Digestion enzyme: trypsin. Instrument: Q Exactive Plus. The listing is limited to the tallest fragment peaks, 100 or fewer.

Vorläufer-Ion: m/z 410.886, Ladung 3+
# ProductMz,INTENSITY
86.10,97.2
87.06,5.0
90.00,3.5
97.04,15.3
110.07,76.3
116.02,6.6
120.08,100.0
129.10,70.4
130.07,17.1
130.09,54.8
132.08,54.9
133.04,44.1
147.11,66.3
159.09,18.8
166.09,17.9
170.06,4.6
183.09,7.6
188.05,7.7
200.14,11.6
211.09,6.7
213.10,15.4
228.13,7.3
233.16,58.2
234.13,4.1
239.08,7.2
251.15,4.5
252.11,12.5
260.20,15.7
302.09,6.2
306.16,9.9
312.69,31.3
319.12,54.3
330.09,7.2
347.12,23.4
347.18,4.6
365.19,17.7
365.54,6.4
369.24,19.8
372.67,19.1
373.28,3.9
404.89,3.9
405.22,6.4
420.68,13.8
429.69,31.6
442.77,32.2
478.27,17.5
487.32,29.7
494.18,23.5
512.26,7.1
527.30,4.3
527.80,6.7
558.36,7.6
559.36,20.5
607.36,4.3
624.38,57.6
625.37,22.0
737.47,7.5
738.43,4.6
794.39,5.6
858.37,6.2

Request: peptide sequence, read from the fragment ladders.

Precursor m/z 410.886, charge 3+, neutral mass 1229.636 Da.

y ladder from the C-terminus, baseline water + proton = 19.018:
y1 147.11: +128.09 = K
y2 260.20: +113.09 = L/I
y3 373.28: +113.08 = L/I
y4 487.32: +114.04 = N
y5 624.38: +137.06 = H
y6 737.47: +113.09 = L/I
Intact peptide (MH+) less the final y ion: 493.17 = a gap, left open

b-ion series, N-terminus onward, starting at 1.007 (a proton):
b2 347.12: +346.11 = perhaps C(+57.02) + W (order unknown)
b3 494.18: +147.06 = F
b? 858.37: +364.19 = a gap, left open
Last b ion to whole peptide (MH+, less water): 354.26 = a gap, left open

Putting the steps together: <346.11>FLHNLLK. This is not a full sequence. L is written for L/I.

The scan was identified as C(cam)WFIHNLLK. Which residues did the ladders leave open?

The gap of 346.11 is C(cam)W, calculated 346.110.
The whole peptide comes to 1229.638 Da, against 1229.636 measured.

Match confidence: almost certain, 99%
Explained peaks:
86.10 imm. L/I
87.06 imm. N
110.07 imm. H
120.08 imm. F
129.10 y1-H2O+
130.09 y1-NH3+
133.04 a1+
147.11 y1+
159.09 imm. W
200.14 NL-CO internal
228.13 NL internal
251.15 IH internal
252.11 HN internal
260.20 y2+
312.69 y5++
319.12 a2+
347.12 b2+
365.19 IHN internal
369.24 y6++
372.67 b5++
373.28 y3+
404.89 parent-H2O+++
405.22 parent-NH3+++
420.68 b6-H2O++
429.69 b6++
442.77 y7++
478.27 IHNL internal
487.32 y4+
494.18 b3+
512.26 FIHN internal
527.30 y8-NH3++
624.38 y5+
737.47 y6+
858.37 b6+